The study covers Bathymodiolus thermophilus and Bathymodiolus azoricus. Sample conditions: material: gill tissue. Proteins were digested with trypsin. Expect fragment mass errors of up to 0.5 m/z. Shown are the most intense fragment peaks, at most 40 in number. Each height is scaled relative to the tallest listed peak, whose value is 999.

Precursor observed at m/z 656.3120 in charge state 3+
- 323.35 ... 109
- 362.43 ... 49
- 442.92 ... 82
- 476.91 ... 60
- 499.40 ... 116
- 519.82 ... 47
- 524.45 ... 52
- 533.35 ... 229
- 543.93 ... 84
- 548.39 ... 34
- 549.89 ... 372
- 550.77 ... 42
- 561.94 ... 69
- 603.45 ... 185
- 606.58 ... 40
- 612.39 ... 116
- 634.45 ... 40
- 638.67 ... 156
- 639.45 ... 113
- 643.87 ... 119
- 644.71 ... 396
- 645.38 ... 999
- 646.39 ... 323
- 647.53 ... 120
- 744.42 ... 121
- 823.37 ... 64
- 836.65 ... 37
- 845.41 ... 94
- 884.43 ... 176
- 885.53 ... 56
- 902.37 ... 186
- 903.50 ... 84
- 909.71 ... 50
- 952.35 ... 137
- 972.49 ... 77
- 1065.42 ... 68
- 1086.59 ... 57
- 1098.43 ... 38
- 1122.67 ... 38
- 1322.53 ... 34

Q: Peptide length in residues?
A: 17 residues long.

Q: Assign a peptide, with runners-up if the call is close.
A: {"MFKDEGDELGTVPWSQK": "99%"}

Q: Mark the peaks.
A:
- y5++, 323.35
- y8-H2O++, 442.92
- b8++, 476.91
- y9-H2O++, 499.40
- b9++, 533.35
- y4+, 548.39
- b10++, 561.94
- b11-H2O++, 603.45
- b11++, 612.39
- y5+, 645.38
- y5+ isotope, 646.39
- y6+, 744.42
- b7+, 823.37
- y7+, 845.41
- y8-H2O+, 884.43
- y8-H2O+ isotope, 885.53
- b8+, 952.35
- b9+, 1065.42
- b12+, 1322.53